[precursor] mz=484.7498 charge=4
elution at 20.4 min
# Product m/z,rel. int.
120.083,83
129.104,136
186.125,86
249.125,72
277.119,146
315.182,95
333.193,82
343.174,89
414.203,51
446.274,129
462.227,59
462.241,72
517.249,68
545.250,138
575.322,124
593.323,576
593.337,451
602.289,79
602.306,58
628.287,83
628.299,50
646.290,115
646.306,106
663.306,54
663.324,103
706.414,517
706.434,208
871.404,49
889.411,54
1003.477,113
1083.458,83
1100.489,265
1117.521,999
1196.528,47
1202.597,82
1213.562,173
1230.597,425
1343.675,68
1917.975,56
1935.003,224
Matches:
1) GERAMTKDNNLLGKFEL - confident
PTMs: none
Error: -9.4 ppm
Bond coverage: 10 of 16
Source protein: Heat shock cognate 71 kDa protein (HSPA8, P11142)
Neutral mass: 1934.970 Da
Fragment ions: 593.323 -> y5, 706.414 -> y6, 343.174 -> b3, 414.203 -> b4, 545.250 -> b5, 646.290 -> b6, 889.411 -> b8, 1003.477 -> b9, 1117.521 -> b10, 1230.597 -> b11, 1343.675 -> b12, 602.306 -> b16+++, 575.322 -> y5-H2O, 628.287 -> b6-H2O, 871.404 -> b8-H2O, 1100.489 -> b10-NH3, 1213.562 -> b11-NH3, 663.324 -> b12-H2O++, 315.182 -> a3, 1202.597 -> a11, 186.125 -> internal-GK, 249.125 -> internal-FE-CO, 277.119 -> internal-FE, 333.193 -> internal-GKF, 446.274 -> internal-LGKF, 120.083 -> immonium F

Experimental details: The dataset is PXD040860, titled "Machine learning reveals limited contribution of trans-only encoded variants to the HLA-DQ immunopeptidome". Sample origin: Homo sapiens. The sample: run type: fraction series; strain: IHW09090; material: HLA-homozygous B lymphoblastoid cells; medium: RPMI with 15% fetal bovine serum and sodium pyruvate; extract: HLA-DQ-bound peptides (SPVL3 antibody affinity eluate); fraction: RP-HPLC fraction 23. Sample preparation did not include digestion with a protease. Acquisition instrument: TripleTOF 5600.